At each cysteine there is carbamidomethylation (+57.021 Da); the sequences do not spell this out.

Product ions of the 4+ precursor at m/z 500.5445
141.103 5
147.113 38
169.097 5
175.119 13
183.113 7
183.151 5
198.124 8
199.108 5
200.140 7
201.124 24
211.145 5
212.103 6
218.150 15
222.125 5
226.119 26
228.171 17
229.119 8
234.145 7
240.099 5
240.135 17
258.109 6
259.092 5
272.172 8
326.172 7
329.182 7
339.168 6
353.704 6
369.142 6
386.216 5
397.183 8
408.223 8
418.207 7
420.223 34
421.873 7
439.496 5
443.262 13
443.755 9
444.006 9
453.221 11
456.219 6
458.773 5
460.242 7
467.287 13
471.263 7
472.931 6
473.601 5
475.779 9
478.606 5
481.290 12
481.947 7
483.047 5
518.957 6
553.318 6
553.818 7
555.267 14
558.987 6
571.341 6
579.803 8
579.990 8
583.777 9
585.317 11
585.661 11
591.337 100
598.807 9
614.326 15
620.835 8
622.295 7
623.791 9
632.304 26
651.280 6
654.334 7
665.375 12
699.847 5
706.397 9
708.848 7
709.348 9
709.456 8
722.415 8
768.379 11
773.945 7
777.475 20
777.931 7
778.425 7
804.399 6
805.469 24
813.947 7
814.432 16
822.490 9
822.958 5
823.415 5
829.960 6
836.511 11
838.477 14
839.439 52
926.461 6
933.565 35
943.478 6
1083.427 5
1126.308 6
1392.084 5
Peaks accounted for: 147.113 y1 | 200.140 y2-18 | 201.124 y2-17 | 211.145 b2-17 | 218.150 y2 | 228.171 b2 | 329.182 y3-17 | 397.183 int(PQGN) | 420.223 y8^2 | 443.262 y4 | 443.755 y16^4 | 444.006 y16^4 13C | 458.773 b8-17^2 | 467.287 b8^2 | 475.779 y17^4 | 481.290 int(PQVR) | 558.987 y15^3 | 591.337 y16^3 | 614.326 y6 | 622.295 int(PQGNPQ) | 706.397 int(PQVRPQ) | 773.945 y14^2 | 839.439 y8 | 933.565 b8
Candidate: VKPQVRPQVKPQGNPQAK (secure)
Chemical formula: C88H151N29O24
Share of listed intensity explained: 42%
Backbone bonds with an ion: 10 of 17
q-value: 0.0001
From protein: WW domain binding protein 4 (wbp4, A0A671V4J7)
Residues: 100-117
Organism: Sparus aurata
Order taken from the database: V5-Q8, V9-K10, P11-Q12, G13-N14, P15-Q16

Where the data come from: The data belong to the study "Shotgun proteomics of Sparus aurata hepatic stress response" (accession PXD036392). The analysed material came from Sparus aurata. Experimental condition: material: liver; trial: overcrowding; time: 54 days. The enzyme used for digestion was trypsin. Instrument of acquisition: Q Exactive.